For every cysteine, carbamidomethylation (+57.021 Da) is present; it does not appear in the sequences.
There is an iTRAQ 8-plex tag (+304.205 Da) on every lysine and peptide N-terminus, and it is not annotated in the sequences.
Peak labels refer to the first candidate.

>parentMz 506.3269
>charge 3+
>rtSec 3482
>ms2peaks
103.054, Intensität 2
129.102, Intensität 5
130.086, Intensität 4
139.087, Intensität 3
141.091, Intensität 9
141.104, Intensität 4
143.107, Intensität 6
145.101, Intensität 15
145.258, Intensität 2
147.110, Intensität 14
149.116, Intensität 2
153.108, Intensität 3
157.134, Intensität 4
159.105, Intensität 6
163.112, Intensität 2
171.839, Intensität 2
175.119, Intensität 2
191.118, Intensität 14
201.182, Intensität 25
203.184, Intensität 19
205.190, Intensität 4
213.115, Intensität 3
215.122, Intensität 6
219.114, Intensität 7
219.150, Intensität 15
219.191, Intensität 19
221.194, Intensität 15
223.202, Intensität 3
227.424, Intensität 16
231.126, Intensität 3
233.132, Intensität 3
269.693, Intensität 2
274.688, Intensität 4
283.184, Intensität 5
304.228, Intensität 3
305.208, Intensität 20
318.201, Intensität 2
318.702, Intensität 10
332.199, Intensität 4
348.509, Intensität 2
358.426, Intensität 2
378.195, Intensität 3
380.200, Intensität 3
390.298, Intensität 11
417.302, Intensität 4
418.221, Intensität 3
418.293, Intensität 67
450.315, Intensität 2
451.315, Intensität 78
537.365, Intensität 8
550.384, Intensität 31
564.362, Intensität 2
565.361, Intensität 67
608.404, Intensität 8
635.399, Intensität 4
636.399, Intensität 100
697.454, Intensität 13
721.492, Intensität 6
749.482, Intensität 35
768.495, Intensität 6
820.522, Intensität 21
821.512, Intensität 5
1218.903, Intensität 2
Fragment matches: 451.315 is y1 +K, 550.384 is y2 +V, 697.454 is y3 +F, 768.495 is y4 +A, 418.293 is b1 +I, 565.361 is b2 +F, 636.399 is b3 +A, 749.482 is b4 +L, 820.522 is b5 +A, 390.298 is a1, 537.365 is a2, 608.404 is a3, 721.492 is a4, 191.118 is internal FA-CO, 219.114 is internal FA, 305.208 is whole tag
Best match: IFALAFVK [99%]
Theoretical neutral mass: 1515.9638 Da | Share of listed intensity explained: 64% | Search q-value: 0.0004

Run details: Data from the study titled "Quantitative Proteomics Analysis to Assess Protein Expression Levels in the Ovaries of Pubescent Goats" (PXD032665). Biological source: Capra hircus. Sample details: strain: Anhui white goat; material: ovary; itraq mix: prepubertal and pubertal ovaries. Digestion enzyme: trypsin. Spectra were acquired on Q Exactive HF.